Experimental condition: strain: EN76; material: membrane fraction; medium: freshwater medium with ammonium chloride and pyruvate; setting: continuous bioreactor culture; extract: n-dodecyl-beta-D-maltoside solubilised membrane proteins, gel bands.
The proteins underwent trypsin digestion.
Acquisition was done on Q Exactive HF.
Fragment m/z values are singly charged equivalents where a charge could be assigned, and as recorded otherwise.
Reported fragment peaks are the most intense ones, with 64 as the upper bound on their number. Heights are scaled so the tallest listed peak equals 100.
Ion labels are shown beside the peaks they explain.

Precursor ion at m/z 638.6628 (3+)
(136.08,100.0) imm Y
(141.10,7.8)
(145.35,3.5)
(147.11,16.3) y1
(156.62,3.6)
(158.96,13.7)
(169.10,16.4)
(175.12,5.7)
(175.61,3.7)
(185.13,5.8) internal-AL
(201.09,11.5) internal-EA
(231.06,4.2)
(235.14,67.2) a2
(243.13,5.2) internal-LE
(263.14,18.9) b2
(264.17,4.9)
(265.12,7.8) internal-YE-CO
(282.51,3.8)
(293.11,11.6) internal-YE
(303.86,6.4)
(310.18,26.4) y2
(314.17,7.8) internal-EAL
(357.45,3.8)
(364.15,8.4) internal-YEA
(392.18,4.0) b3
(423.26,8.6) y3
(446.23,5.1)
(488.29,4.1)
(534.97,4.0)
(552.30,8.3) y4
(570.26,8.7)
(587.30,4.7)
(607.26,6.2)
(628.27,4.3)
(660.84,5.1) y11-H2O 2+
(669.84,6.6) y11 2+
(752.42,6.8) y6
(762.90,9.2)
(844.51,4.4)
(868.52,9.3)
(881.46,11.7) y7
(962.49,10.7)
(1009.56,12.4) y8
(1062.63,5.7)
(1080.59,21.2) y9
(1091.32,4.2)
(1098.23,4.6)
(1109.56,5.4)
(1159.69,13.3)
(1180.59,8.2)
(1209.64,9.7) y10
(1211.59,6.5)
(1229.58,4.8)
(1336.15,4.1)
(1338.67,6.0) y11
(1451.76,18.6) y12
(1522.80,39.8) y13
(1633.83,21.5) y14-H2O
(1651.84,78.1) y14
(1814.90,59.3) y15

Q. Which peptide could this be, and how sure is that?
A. VYEALEEAKETVEIYK, 99%

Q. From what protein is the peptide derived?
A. Putative CorA ion transporter (corA, A0A060HH16), residues 219 to 234.

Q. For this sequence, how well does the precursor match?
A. Computed m/z 638.6629, giving -0.2 ppm error.